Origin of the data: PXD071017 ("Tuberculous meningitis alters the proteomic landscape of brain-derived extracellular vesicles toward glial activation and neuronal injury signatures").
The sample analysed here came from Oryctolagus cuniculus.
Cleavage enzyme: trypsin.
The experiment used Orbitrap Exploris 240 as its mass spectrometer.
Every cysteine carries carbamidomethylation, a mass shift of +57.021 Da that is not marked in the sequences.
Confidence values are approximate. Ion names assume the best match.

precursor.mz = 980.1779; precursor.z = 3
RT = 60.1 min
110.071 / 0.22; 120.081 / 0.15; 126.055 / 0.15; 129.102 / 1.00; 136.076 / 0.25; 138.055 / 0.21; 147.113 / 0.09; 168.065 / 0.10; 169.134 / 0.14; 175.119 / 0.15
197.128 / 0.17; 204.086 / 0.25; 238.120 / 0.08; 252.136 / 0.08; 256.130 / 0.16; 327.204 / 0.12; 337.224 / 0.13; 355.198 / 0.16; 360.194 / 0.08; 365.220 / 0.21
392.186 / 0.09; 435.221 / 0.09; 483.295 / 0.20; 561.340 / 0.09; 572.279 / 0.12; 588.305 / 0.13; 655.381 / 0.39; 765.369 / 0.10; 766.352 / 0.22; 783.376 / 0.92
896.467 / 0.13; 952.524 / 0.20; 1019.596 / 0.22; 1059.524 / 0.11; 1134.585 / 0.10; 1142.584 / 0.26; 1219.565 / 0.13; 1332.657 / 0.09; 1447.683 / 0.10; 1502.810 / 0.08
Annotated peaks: 110.071 is H immonium | 129.102 is y1-18 | 136.076 is Y immonium | 147.113 is y1 | 169.134 is internal VP-28 | 197.128 is internal VP | 238.120 is internal PSA-18 | 252.136 is internal PPG | 256.130 is internal PSA | 355.198 is internal PSAV | 360.194 is internal PVY | 365.220 is internal AVPP | 392.186 is y7(2+) | 435.221 is y4 | 561.340 is internal PPGLPV | 572.279 is y5 | 588.305 is internal PVYLD | 655.381 is b7 | 765.369 is y7-18 | 766.352 is y7-17 | 783.376 is y7 | 896.467 is y8 | 1019.596 is b11 | 1059.524 is y9 | 1142.584 is y20(2+) | 1219.565 is y10 | 1332.657 is y11 | 1447.683 is y12
Top hit: TAKPSAVPPGLPVYLDLCYIPNHSNSK
Certainty: 90%
Not ruled out: none in contention
Mods: only the fixed ones | Chemical formula: C133H208N34O39S | Matched intensity: 76% | Backbone bonds with an ion: 11 of 26 | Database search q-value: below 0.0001 | Species: Oryctolagus cuniculus